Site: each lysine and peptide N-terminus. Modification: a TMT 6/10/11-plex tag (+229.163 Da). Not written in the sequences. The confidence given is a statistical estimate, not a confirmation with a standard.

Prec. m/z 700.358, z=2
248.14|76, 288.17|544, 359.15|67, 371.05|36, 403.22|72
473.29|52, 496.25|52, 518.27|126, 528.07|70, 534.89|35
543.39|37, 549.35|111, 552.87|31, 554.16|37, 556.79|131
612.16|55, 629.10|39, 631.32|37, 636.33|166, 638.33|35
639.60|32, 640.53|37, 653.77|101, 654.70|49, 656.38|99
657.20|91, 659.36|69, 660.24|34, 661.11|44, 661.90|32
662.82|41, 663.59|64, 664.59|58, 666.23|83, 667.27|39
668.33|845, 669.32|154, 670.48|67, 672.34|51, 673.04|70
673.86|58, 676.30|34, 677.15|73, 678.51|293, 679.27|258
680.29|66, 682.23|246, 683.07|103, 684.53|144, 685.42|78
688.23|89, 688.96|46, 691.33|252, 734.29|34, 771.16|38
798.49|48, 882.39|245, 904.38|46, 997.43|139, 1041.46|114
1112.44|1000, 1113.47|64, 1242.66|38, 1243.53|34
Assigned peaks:
288.17: y2+ +LR
403.22: y3+ +D
518.27: y4+ +D
734.29: y6+ +TD
904.38: y8+ +GI
1041.46: y9+ +H
359.15: b1+ +E
496.25: b2+ +H
666.23: b4+ +GI
882.39: b6+ +TD
997.43: b7+ +D
1112.44: b8+ +D
556.79: b8++
638.33: a4+
691.33: p-H2O++
667.27: b4+ isotope
1113.47: b8+ isotope
Best hit: EHGITDDDLR (high, 99%)
Modified residues: only the fixed ones | Molecular formula: C55[13C]4H95N16[15N]O22 | Theoretical neutral mass: 1398.6942 Da | Explained intensity: 41% | Bonds covered: 6 of 9 | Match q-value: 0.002 | Protein: Terminal uridylyltransferase 4 (TUT4, Q5TAX3) | Location: 365-374 | Neutral mass: 1398.701 Da | Order not fixed by the main ion series: G3-I4, T5-D6, L9-R10

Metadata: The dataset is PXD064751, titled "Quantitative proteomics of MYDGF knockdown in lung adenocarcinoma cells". Sample origin: Homo sapiens. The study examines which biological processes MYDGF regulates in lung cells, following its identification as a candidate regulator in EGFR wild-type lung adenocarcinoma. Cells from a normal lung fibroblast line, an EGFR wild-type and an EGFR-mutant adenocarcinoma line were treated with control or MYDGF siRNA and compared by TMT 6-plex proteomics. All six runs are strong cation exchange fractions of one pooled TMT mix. Digest: trypsin. Which instrument and fragmentation? Orbitrap Fusion Lumos and CID. MS2 resolution: low (0.5 m/z tolerance).